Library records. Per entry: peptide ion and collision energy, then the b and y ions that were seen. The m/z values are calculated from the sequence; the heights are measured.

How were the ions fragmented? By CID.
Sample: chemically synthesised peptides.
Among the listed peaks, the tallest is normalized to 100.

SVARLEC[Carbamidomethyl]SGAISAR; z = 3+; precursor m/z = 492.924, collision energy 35
645.833  100.0% "y12²⁺"
446.272  43.5% "y4"
516.251  39.1% "b10²⁺"
333.188  36.1% "y3"
661.363  25.2% "y7"
480.732  24.5% "b9²⁺"
572.793  24.5% "b11²⁺"
517.309  21.4% "y5"
574.331  19.6% "y6"
452.221  14.1% "b8²⁺"
411.200  9.7% "y8²⁺"
408.705  9.4% "b7²⁺"
616.309  8.2% "b12²⁺"
187.108  8.2% "b2"
656.373  8.0% "b6"
1031.494  6.8% "b10"
328.690  4.0% "b6²⁺"
246.156  4.0% "y2"
821.393  3.9% "y8"
816.403  3.1% "b7"
527.330  3.0% "b5"
331.185  2.7% "y7²⁺"
223.640  2.5% "y4²⁺"
960.457  2.0% "b9"
287.669  1.8% "y6²⁺"
175.119  1.7% "y1"
414.246  1.6% "b4"
258.145  1.4% "b3"
532.264  1.3% "y10²⁺"
903.435  1.2% "b8"
259.158  1.2% "y5²⁺"
475.722  1.1% "y9²⁺"
651.827  0.8% "b13²⁺"
264.169  0.6% "b5²⁺"
167.098  0.2% "y3²⁺"
950.436  0.1% "y9"

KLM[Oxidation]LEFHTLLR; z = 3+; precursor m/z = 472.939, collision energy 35
393.735  100.0% "y6²⁺"
502.306  97.8% "b4"
502.335  97.8% "y4"
631.348  49.0% "b5"
644.858  42.8% "y10²⁺"
588.316  37.6% "y9²⁺"
458.241  31.1% "b7²⁺"
458.256  31.1% "y7²⁺"
401.287  25.1% "y3"
320.200  24.0% "y5²⁺"
778.417  22.6% "b6"
508.765  9.9% "b8²⁺"
639.394  9.6% "y5"
514.798  8.0% "y8²⁺"
621.849  7.3% "b10²⁺"
288.203  7.1% "y2"
175.119  6.0% "y1"
565.307  4.4% "b9²⁺"
786.462  4.2% "y6"
915.476  3.7% "b7"
915.505  3.7% "y7"
242.186  3.0% "b2"
389.222  2.6% "b3"
1028.589  2.2% "y8"
251.657  0.7% "b4²⁺"
251.671  0.7% "y4²⁺"
195.114  0.5% "b3²⁺"
316.178  0.5% "b5²⁺"
201.147  0.2% "y3²⁺"

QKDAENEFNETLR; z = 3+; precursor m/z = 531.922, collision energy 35
632.336  100.0% "y5"
779.405  47.8% "y6"
518.293  36.6% "y4"
390.206  35.2% "y6²⁺"
389.251  27.9% "y3"
408.180  27.7% "b7²⁺"
481.714  24.9% "b8²⁺"
603.257  15.5% "b10²⁺"
815.353  15.3% "b7"
669.302  10.9% "y11²⁺"
511.749  9.9% "y8²⁺"
288.203  8.1% "y2"
316.672  7.7% "y5²⁺"
454.727  6.6% "y7²⁺"
572.267  5.3% "b5"
175.119  5.1% "y1"
908.447  4.6% "y7"
710.323  4.5% "b12²⁺"
686.310  3.4% "b6"
653.781  3.2% "b11²⁺"
962.421  3.2% "b8"
576.270  2.3% "y9²⁺"
538.736  2.3% "b9²⁺"
443.225  2.2% "b4"
733.350  2.1% "y12²⁺"
343.659  1.4% "b6²⁺"
259.650  1.3% "y4²⁺"
286.637  0.9% "b5²⁺"
222.116  0.8% "b4²⁺"
1022.490  0.7% "y8"
611.789  0.7% "y10²⁺"
257.161  0.5% "b2"
195.129  0.2% "y3²⁺"
1076.464  0.2% "b9"
1222.570  0.1% "y10"
1306.555  0.1% "b11"
1151.533  0.1% "y9"

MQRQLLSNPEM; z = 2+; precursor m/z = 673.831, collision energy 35
971.509  100.0% "b8"
376.154  88.1% "y3"
599.306  67.2% "b10²⁺"
770.434  58.9% "b6"
857.466  29.4% "b7"
657.350  23.0% "b5"
577.229  22.9% "y5"
490.197  20.0% "y4"
690.313  9.9% "y6"
534.785  6.8% "b9²⁺"
544.266  6.2% "b4"
544.282  6.2% "y9²⁺"
1087.556  5.8% "y9"
416.207  4.1% "b3"
486.258  3.2% "b8²⁺"
608.311  3.1% "y10²⁺"
803.397  3.1% "y7"
931.455  2.8% "y8"
279.101  1.7% "y2"
429.237  1.6% "b7²⁺"
260.106  1.6% "b2"
1197.604  1.3% "b10"
1068.562  0.3% "b9"
329.179  0.2% "b5²⁺"
1215.615  0.1% "y10"

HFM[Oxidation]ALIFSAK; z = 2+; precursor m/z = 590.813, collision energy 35
896.491  100.0% "y8"
285.135  81.2% "b2"
1043.559  60.6% "y9"
749.456  41.9% "y7"
729.375  37.3% "b6"
522.283  31.8% "y9²⁺"
452.250  26.8% "y4"
876.444  19.0% "b7"
616.291  18.1% "b5"
305.182  17.7% "y3"
565.334  15.7% "y5"
1034.513  15.0% "b9"
678.419  11.0% "y6"
963.476  9.8% "b8"
218.150  6.2% "y2"
503.207  5.7% "b4"
432.170  4.7% "b3"
482.241  3.2% "b8²⁺"
365.191  2.7% "b6²⁺"
438.725  2.5% "b7²⁺"
308.649  2.3% "b5²⁺"
517.760  1.2% "b9²⁺"
339.713  0.6% "y6²⁺"
375.231  0.5% "y7²⁺"
448.749  0.4% "y8²⁺"
283.171  0.3% "y5²⁺"

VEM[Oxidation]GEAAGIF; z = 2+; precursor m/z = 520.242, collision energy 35
874.398  100.0% "b9"
562.218  63.1% "b5"
478.266  60.3% "y5"
166.086  38.9% "y1"
761.313  21.4% "b8"
704.292  20.3% "b7"
376.154  19.4% "b3"
633.255  16.8% "b6"
407.229  16.6% "y4"
336.192  13.1% "y3"
279.170  6.8% "y2"
664.330  3.1% "y7"
433.175  2.1% "b4"
607.309  1.7% "y6"
811.365  1.5% "y8"
229.118  0.9% "b2"
940.408  0.3% "y9"

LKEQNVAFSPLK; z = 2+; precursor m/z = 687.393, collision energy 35
1132.600  100.0% "y10"
662.387  45.8% "y6"
630.851  43.8% "y11²⁺"
444.282  30.2% "y4"
1003.557  26.7% "y9"
357.250  21.0% "y3"
875.499  20.6% "y8"
930.504  20.5% "b8"
1017.536  17.9% "b9"
591.350  17.2% "y5"
1227.673  14.1% "b11"
761.456  13.6% "y7"
371.229  11.6% "b3"
783.436  11.2% "b7"
712.399  11.2% "b6"
242.186  10.5% "b2"
1114.589  6.8% "b10"
613.330  3.6% "b5"
499.287  3.5% "b4"
614.340  3.3% "b11²⁺"
260.197  2.5% "y2"
566.803  1.8% "y10²⁺"
502.282  1.5% "y9²⁺"
557.798  1.2% "b10²⁺"
1260.695  0.9% "y11"
438.253  0.8% "y8²⁺"
381.231  0.7% "y7²⁺"
509.272  0.1% "b9²⁺"

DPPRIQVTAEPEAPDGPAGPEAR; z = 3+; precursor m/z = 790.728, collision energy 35
702.859  100.0% "b13²⁺"
632.302  97.0% "y13²⁺"
966.464  76.8% "y10"
1107.579  48.3% "b10"
483.736  26.0% "y10²⁺"
554.293  24.2% "b10²⁺"
1263.596  16.2% "y13"
697.363  15.5% "y7"
754.384  14.5% "y8"
667.341  13.7% "b12²⁺"
921.455  12.2% "b18²⁺"
519.254  11.9% "y11²⁺"
837.410  11.8% "b16²⁺"
1404.712  10.9% "b13"
529.273  10.1% "y5"
978.537  7.9% "b9"
1037.501  7.6% "y11"
751.386  7.1% "b14²⁺"
472.251  6.6% "y4"
949.966  6.6% "b19²⁺"
907.500  6.3% "b8"
732.342  5.8% "y15²⁺"
806.452  5.8% "b7"
782.866  5.7% "y16²⁺"
1098.532  5.6% "b22²⁺"
489.772  4.8% "b9²⁺"
808.899  4.4% "b15²⁺"
1333.675  4.4% "b12"
707.383  4.2% "b6"
869.411  4.1% "y9"
696.823  3.8% "y14²⁺"
832.400  3.3% "y17²⁺"
952.971  2.8% "y19²⁺"
1166.544  2.5% "y12"
600.310  2.5% "y6"
246.156  2.4% "y2"
896.429  2.1% "y18²⁺"
602.820  2.1% "b11²⁺"
454.253  2.0% "b8²⁺"
1031.022  1.9% "y20²⁺"
885.936  1.6% "b17²⁺"
349.185  1.3% "y7²⁺"
1079.548  1.2% "y21²⁺"
579.325  1.2% "b5"
377.696  0.9% "y8²⁺"
1392.639  0.9% "y14"
466.241  0.8% "b4"
375.199  0.7% "y3"
998.492  0.6% "b20²⁺"
435.209  0.3% "y9²⁺"
354.195  0.2% "b6²⁺"
1673.813  0.2% "b16"
310.140  0.2% "b3"
1463.676  0.2% "y15"
1501.765  0.1% "b14"
290.166  0.1% "b5²⁺"
1616.792  0.1% "b15"

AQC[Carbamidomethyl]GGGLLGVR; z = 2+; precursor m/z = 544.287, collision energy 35
888.472  100.0% "y9"
444.293  39.5% "y4"
444.740  39.5% "y9²⁺"
728.441  38.4% "y8"
331.209  20.9% "y3"
360.134  19.2% "b3"
200.103  17.0% "b2"
757.366  13.9% "b8"
671.420  10.6% "y7"
913.456  9.5% "b10"
508.769  5.6% "y10²⁺"
614.398  5.4% "y6"
175.119  5.2% "y1"
644.282  4.9% "b7"
557.377  4.3% "y5"
274.187  2.7% "y2"
474.177  2.5% "b5"
417.155  2.5% "b4"
814.388  1.8% "b9"
531.198  1.2% "b6"
279.192  0.1% "y5²⁺"

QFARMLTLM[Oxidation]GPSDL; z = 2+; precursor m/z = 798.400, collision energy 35
1108.564  100.0% "b9"
488.235  81.3% "y5"
961.529  59.2% "b8"
635.271  54.4% "y6"
732.852  53.3% "b13²⁺"
849.402  47.0% "y8"
748.355  44.2% "y7"
962.486  38.2% "y9"
747.397  35.0% "b6"
848.445  25.5% "b7"
1165.586  22.0% "b10"
431.214  21.3% "y4"
1093.527  13.5% "y10"
675.339  9.8% "b12²⁺"
634.313  7.6% "b5"
1320.665  5.9% "y12"
583.296  4.6% "b10²⁺"
625.318  4.3% "y11²⁺"
554.786  3.6% "b9²⁺"
503.272  3.3% "b4"
631.823  3.2% "b11²⁺"
1249.628  2.9% "y11"
660.836  2.6% "y12²⁺"
347.171  1.9% "b3"
276.134  1.8% "b2"
481.268  1.2% "b8²⁺"
334.161  1.0% "y3"
247.129  0.4% "y2"
1349.670  0.4% "b12"
1464.697  0.2% "b13"
1262.638  0.1% "b11"
1467.733  0.1% "y13"

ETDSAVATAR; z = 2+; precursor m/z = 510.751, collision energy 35
418.241  100.0% "y4"
517.309  41.7% "y5"
347.204  32.9% "y3"
246.156  14.0% "y2"
588.346  11.8% "y6"
790.405  8.3% "y8"
675.378  6.4% "y7"
603.262  6.1% "b6"
674.299  3.0% "b7"
175.119  2.9% "y1"
504.194  2.1% "b5"
231.098  1.9% "b2"
433.157  1.4% "b4"
395.706  1.2% "y8²⁺"
775.347  1.2% "b8"
346.124  1.2% "b3"
446.230  0.9% "y9²⁺"
846.384  0.6% "b9"
338.193  0.6% "y7²⁺"
294.677  0.1% "y6²⁺"
259.158  0.1% "y5²⁺"
891.453  0.1% "y9"

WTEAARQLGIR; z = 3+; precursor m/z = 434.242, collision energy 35
507.262  100.0% "b9²⁺"
507.296  100.0% "y9²⁺"
557.820  57.9% "y10²⁺"
442.775  32.8% "y8²⁺"
407.256  23.1% "y7²⁺"
345.224  22.1% "y3"
288.134  17.6% "b2"
288.203  17.6% "y2"
371.738  11.4% "y6²⁺"
586.367  6.3% "y5"
559.251  5.1% "b5"
458.309  3.7% "y4"
417.177  2.8% "b3"
358.180  2.7% "b6²⁺"
478.751  1.4% "b8²⁺"
175.119  1.2% "y1"
488.214  1.1% "b4"
229.658  0.8% "y4²⁺"
293.687  0.7% "y5²⁺"
715.352  0.5% "b6"
173.116  0.3% "y3²⁺"
1013.516  0.1% "b9"
1013.585  0.1% "y9"
843.411  0.1% "b7"

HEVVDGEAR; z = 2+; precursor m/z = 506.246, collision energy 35
745.384  100.0% "y7"
874.427  70.9% "y8"
267.109  58.1% "b2"
432.220  45.6% "y4"
646.315  44.9% "y6"
246.156  42.2% "y2"
766.337  41.9% "b7"
580.273  39.6% "b5"
419.190  33.2% "b8²⁺"
837.374  30.1% "b8"
547.247  26.8% "y5"
274.127  26.6% "y5²⁺"
465.246  21.3% "b4"
175.119  19.6% "y1"
637.294  13.1% "b6"
373.196  10.6% "y7²⁺"
366.177  7.3% "b3"
437.717  3.1% "y8²⁺"